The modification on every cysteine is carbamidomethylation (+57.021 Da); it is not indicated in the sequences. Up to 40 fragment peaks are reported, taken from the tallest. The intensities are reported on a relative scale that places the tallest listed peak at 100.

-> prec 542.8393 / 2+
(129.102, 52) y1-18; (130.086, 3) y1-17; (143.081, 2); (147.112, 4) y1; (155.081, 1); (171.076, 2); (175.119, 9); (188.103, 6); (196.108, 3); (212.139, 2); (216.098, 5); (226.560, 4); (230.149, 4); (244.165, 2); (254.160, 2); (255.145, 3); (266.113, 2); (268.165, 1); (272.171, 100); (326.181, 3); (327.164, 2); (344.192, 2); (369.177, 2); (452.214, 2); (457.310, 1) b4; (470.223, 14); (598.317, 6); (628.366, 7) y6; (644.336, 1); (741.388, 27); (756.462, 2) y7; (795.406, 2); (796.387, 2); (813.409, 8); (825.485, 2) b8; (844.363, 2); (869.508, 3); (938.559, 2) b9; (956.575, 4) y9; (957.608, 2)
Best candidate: KSIKPAEALK (0.90)
Modifications: none | Formula: C49H89N13O14 | From protein: DNA-directed RNA polymerase subunit alpha (rpoA, H9UD69) | Organism: Fervidobacterium pennivorans

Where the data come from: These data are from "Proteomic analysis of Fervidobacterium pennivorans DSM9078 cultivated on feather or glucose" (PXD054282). This one is from Fervidobacterium pennivorans DSM 9078. Sample conditions: strain: DSM 9078; genome: CP003260. The digesting enzyme was trypsin. The instrument used was Orbitrap Exploris 480.